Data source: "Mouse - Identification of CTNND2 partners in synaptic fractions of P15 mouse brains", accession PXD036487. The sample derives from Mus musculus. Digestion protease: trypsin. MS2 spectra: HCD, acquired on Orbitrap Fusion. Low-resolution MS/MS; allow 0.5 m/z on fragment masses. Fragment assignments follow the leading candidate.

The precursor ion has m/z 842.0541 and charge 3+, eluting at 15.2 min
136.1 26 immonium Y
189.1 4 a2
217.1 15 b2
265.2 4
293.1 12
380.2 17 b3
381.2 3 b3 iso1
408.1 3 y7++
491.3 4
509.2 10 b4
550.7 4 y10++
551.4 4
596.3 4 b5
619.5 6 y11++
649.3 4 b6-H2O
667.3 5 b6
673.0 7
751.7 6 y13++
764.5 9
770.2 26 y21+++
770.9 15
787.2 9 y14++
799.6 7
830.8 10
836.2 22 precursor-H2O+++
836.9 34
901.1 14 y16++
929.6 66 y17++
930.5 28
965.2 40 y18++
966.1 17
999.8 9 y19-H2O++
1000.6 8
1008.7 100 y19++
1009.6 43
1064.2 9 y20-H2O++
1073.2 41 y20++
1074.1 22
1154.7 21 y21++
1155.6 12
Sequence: TDYESAGNNATYHGTKGEHTSRK (99%)
Mods: none
Molecular formula: C104H158N34O40
Monoisotopic mass: 2523.1375 Da
Bonds covered: 11 of 22
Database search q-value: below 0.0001
From protein: Catenin delta-2 (Ctnnd2, O35927)
Location: 1110-1132
Taxon: Mus musculus
Measured neutral mass: 2523.140 Da